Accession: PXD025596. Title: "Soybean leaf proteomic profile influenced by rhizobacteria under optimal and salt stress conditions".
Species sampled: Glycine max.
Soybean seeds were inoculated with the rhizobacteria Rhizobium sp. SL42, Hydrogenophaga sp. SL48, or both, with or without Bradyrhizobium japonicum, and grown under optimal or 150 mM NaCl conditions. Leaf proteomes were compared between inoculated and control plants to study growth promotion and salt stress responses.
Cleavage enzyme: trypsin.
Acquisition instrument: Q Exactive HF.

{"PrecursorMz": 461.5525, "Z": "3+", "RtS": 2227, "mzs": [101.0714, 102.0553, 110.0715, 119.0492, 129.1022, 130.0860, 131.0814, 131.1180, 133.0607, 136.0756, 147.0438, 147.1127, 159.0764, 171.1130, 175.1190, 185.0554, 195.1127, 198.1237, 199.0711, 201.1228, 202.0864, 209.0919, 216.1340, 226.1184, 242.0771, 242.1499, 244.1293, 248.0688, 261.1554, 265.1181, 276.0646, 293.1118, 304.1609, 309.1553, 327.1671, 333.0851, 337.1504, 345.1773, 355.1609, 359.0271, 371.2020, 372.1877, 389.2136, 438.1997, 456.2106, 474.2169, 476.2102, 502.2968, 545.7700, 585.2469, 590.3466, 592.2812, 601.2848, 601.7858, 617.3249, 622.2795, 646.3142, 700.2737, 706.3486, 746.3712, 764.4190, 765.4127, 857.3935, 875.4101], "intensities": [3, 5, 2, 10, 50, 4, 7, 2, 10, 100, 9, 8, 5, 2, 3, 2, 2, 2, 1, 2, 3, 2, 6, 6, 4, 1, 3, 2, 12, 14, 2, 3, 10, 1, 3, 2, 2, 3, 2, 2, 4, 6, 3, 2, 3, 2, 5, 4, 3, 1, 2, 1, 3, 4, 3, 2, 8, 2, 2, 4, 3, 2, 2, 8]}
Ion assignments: 147.1127 -> y1 +K, 261.1554 -> y2 +N, 131.0814 -> y2^2, 389.2136 -> y3 +Q, 195.1127 -> y3^2, 502.2968 -> y4 +L, 617.3249 -> y5 +D, 746.3712 -> y6 +E, 875.4101 -> y7 +E, 545.7700 -> y9^2 +SK, 293.1118 -> b2 +YE, 129.1022 -> y1-18, 130.0860 -> y1-17, 244.1293 -> y2-17, 371.2020 -> y3-18, 372.1877 -> y3-17, 857.3935 -> y7-18, 601.2848 -> y10-18^2, 601.7858 -> y10-17^2, 265.1181 -> a2, 198.1237 -> int(SK-18), 216.1340 -> int(SK), 242.1499 -> int(LQ), 327.1671 -> int(ESK-18), 345.1773 -> int(ESK), 474.2169 -> int(ESKE), 101.0714 -> Imm-Q, 102.0553 -> Imm-E, 136.0756 -> Imm-Y
Matches:
- YESKEEDLQNK - 99%
Modifications: none
Elemental formula: C58H91N15O24
Calculated monoisotopic mass: 1381.6361 Da
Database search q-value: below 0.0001